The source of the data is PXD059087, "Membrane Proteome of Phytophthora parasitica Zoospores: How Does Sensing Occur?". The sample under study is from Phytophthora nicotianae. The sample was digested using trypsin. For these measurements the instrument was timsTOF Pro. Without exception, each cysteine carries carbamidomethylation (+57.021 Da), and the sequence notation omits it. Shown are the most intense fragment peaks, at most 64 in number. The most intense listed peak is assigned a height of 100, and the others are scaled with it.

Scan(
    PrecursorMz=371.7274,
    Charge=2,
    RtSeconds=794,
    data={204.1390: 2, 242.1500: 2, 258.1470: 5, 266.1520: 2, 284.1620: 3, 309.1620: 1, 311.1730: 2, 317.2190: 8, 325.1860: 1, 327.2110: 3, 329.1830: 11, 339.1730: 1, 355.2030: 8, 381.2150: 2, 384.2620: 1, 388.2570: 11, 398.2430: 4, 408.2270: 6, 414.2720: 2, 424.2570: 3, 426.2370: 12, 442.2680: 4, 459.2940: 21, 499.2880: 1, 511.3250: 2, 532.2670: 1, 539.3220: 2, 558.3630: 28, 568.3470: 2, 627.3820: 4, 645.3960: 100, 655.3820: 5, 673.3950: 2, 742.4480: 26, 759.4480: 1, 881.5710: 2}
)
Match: PSVAAIGK
Estimated confidence: 99%
Monoisotopic mass: 741.4385 Da
Precursor mass error: +2.4 ppm
Intensity explained: 89%
Precursor neutral mass: 741.440 Da
Order not fixed by the main ion series: G7-K8
Peak assignments: {"int VAA": 242.1500, "int SVA": 258.1470, "b3-H2O": 266.1520, "b3": 284.1620, "y3": 317.2190, "int SVAA": 329.1830, "b4": 355.2030, "y4": 388.2570, "a5": 398.2430, "b5-H2O": 408.2270, "b5": 426.2370, "y5-NH3": 442.2680, "y5": 459.2940, "a6": 511.3250, "b6": 539.3220, "y6": 558.3630, "y7-H2O": 627.3820, "y7": 645.3960, "precursor": 742.4480}